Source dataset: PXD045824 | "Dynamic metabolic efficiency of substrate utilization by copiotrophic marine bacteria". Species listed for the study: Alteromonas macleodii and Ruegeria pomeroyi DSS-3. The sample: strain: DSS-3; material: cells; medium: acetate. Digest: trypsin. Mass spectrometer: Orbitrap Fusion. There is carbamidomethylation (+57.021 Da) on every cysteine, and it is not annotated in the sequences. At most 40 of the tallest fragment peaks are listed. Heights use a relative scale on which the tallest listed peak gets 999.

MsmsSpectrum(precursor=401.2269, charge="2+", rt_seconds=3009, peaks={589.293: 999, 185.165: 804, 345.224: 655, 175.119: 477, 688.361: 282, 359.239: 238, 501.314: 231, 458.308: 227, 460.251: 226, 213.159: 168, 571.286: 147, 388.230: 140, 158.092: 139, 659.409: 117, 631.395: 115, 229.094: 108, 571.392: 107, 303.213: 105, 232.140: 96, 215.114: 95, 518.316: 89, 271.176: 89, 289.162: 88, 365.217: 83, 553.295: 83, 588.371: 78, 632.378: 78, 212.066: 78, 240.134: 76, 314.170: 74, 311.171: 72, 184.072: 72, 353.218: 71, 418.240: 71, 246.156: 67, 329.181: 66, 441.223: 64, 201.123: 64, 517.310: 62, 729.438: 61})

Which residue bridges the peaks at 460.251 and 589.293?
Taking the difference yields 129.042, in agreement with glutamate (E), residue mass 129.043.

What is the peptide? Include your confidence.
LVEDLGR
Probability correct: 98%

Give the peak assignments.
y5 (589.293), a2 (185.165), y3 (345.224), y1 (175.119), y6 (688.361), y4 (460.251), b2 (213.159), y5-H2O (571.286), y1-NH3 (158.092), y2 (232.140), y2-NH3 (215.114)

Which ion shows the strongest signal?
The peak at m/z 589.293 is assigned to y5, which represents the last 5 residues (EDLGR), charge 1+.

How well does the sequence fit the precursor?
The deviation from the calculated m/z of 401.2269 is 0.0 ppm.

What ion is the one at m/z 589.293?
The signal at m/z 589.293 corresponds to y5, namely the last 5 residues (EDLGR), charge 1+.

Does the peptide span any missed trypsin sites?
No.